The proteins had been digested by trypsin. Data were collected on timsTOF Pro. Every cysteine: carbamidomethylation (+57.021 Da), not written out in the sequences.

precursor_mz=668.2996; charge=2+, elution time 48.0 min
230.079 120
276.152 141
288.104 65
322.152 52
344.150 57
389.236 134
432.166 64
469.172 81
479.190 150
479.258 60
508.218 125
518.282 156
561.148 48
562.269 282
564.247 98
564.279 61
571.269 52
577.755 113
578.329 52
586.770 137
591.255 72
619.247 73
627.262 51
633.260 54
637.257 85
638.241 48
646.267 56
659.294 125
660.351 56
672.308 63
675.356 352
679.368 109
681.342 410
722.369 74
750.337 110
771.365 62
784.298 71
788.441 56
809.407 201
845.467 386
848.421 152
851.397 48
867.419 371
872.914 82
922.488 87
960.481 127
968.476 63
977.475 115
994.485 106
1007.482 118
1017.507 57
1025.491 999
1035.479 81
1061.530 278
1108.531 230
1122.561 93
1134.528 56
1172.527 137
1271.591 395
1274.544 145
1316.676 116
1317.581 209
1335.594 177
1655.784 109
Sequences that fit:
* YM[Oxidation]GTWYEIEK	99%
Modified residues: oxidation on M2
Elemental formula: C62H86N12O19S
Precursor error: -0.5 ppm
Share of listed intensity explained: 42%
Residues whose order the peaks leave open: E9-K10
Explained peaks: y8 (1025.491) | y5 (681.342) | y6 (867.419) | y9-CH4SO (1108.531) | parent (1335.594) | y4 (518.282) | int(WYE) (479.190) | y2 (276.152) | y9++ (586.770) | y9 (1172.527) | y3 (389.236) | parent-H2O++ (659.294) | int(GTWY) (508.218) | y8-H2O (1007.482) | y9-H2O++ (577.755) | b4 (469.172) | b5-CH4SO (591.255) | y7 (968.476)
Probably mixed in: CNTDGLLGAVCR [z=2] - y6 (675.356) | y7 (788.441) | y8 (845.467) | y10 (1061.530)